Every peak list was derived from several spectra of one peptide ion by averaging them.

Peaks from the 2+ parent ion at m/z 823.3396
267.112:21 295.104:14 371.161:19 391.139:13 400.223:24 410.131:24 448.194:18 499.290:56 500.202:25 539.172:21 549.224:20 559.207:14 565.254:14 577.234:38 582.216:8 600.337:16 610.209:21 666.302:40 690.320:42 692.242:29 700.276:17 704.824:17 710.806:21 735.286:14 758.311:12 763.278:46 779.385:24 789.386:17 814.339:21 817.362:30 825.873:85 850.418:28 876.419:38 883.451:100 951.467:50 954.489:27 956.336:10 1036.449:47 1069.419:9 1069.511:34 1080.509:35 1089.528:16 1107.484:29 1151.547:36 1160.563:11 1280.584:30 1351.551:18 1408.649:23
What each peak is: 448.194 = y4; 577.234 = y5; 690.320 = y6; 789.386 = y7; 876.419 = y8; 1036.449 = y9; 1107.484 = y10; 1351.551 = y12; 295.104 = b2; 410.131 = b3; 539.172 = b4; 610.209 = b5; 956.336 = b8; 1069.419 = b9; 267.112 = a2; 582.216 = a5
Proposed peptides:
1. MYDEAC[Carbamidomethyl]SVLEEDGK: 99%
Modifications: carbamidomethylation on C6 | Bond coverage: 9 of 13 | Stretches of unproven order: M1-Y2, E11-K14

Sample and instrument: The analysed material came from Zea mays. The peptide ions were fragmented by CID.